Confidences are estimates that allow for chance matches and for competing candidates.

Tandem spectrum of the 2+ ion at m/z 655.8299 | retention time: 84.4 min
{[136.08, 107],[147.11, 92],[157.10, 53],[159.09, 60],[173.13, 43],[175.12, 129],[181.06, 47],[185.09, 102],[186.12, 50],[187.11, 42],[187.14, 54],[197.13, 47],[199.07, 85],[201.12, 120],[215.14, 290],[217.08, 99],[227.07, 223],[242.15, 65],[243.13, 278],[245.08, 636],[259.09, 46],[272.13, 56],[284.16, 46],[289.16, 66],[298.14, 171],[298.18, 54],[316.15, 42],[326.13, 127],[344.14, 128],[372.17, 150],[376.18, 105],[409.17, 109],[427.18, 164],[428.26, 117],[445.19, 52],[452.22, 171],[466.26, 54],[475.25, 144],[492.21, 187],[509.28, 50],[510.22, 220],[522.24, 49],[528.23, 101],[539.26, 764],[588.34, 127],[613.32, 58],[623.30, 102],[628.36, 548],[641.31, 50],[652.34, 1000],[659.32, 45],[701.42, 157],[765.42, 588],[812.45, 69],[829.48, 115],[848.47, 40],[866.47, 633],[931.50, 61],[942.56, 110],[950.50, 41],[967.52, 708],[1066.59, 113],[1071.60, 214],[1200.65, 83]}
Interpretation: EDVTTLLSYNR - secure, 99%
Modifications: none
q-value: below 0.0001
Protein match: aldose reductase (Akr1b1, G3HH30)
Protein positions: 284-294
Observed mass: 1309.645 Da
Order not fixed by the main ion series: E1-D2
Fragment assignments: 136.08 -> immonium Y; 173.13 -> internal VT-CO; 175.12 -> y1; 187.14 -> internal TL-CO; 197.13 -> internal TL-H2O; 201.12 -> internal VT; 215.14 -> internal TL; 217.08 -> a2; 227.07 -> b2-H2O; 245.08 -> b2; 272.13 -> y2-NH3; 289.16 -> y2; 316.15 -> a3; 326.13 -> b3-H2O; 344.14 -> b3; 427.18 -> b4-H2O; 445.19 -> b4; 452.22 -> y3; 528.23 -> b5-H2O; 539.26 -> y4; 641.31 -> b6-H2O; 652.34 -> y5; 659.32 -> b6; 765.42 -> y6; 848.47 -> y7-H2O; 866.47 -> y7; 967.52 -> y8; 1066.59 -> y9

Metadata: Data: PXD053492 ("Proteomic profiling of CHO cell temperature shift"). Sample source (organism): Cricetulus griseus. Experimental condition: strain: CHO-K1 (monoclonal antibody producing); material: cells; medium: SFM-II; treatment: 37 °C (no shift). Digest: trypsin. Mass spectrometer Orbitrap Eclipse, fragmentation HCD.